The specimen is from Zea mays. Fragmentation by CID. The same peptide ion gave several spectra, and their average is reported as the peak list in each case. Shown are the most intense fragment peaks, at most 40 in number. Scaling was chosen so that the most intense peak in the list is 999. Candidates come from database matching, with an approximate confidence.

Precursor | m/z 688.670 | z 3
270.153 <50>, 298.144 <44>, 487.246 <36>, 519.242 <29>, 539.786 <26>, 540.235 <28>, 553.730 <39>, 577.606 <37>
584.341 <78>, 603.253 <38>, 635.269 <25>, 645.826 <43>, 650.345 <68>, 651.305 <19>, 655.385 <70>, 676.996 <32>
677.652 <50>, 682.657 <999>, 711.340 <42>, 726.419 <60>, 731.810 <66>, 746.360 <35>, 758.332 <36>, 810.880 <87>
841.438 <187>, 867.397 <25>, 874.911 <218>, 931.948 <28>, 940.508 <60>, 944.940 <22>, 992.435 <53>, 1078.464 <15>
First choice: W(ox)IQEAMPDHVDAAGGPVVR
Confidence: fairly confident, 90%
Elemental formula: C90H138N26O28S
Calculated mass: 2062.9895 Da
Cleavages seen: 8 of 18
Matched peaks:
270.153 <50> (?), 298.144 <44> (?), 487.246 <36> (?), 519.242 <29> (?), 539.786 <26> (?), 540.235 <28> (?), 553.730 <39> (b9-H2O^2+), 577.606 <37> (?)
584.341 <78> (y6), 603.253 <38> (?), 635.269 <25> (internal PDHVDA), 645.826 <43> (?), 650.345 <68> (?), 651.305 <19> (?), 655.385 <70> (y7), 676.996 <32> (?)
677.652 <50> (?), 682.657 <999> (prec-H2O^3+), 711.340 <42> (?), 726.419 <60> (y8), 731.810 <66> (b13-H2O^2+), 746.360 <35> (y15^2+), 758.332 <36> (?), 810.880 <87> (y16^2+)
841.438 <187> (y9), 867.397 <25> (?), 874.911 <218> (y17^2+), 931.948 <28> (?), 940.508 <60> (y10), 944.940 <22> (?), 992.435 <53> (?), 1078.464 <15> (?)